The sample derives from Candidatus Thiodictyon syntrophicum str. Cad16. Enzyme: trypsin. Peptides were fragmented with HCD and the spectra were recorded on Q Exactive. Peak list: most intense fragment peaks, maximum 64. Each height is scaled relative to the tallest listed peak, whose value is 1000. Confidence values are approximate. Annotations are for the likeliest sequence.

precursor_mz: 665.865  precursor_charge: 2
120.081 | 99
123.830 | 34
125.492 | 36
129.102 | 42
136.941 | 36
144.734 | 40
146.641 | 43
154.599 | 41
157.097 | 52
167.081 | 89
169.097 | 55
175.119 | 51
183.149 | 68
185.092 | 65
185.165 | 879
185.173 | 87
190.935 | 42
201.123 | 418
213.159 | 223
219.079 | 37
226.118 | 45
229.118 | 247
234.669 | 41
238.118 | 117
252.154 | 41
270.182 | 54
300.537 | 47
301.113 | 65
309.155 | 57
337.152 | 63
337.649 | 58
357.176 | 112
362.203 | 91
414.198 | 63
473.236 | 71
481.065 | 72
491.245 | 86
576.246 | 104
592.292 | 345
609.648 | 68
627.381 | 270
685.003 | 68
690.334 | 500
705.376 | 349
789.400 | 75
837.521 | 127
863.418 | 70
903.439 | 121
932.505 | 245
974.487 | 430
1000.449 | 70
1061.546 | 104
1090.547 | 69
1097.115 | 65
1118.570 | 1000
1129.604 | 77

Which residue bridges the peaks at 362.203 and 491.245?
Subtraction gives 129.042, which matches the residue mass of glutamate (E) (129.043).

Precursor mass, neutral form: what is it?
A neutral mass of 1329.715 Da follows from (m/z − 1.00728) × 2.

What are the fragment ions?
- y4, 362.203
- y5 +E, 491.245
- y6 +T, 592.292
- y7 +I, 705.376
- y9 +NL, 932.505
- y10 +E, 1061.546
- y11 +G, 1118.570
- b2 +VI, 213.159
- b3 +G, 270.182
- y1-H2O, 129.102
- y2-NH3, 201.123
- y5-H2O, 473.236
- a2, 185.165
- internal GEN, 301.113
- internal IGEN, 414.198

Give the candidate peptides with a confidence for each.
VIGENLITEGSAK
Reliability: 0.99
Likely also present: DLQANVGNMVNR, 2+, precursor 665.83. Ions: y1 175.119, b2 229.118, b3 357.176, y6 690.334, y7 789.400, y8 903.439, y9 974.487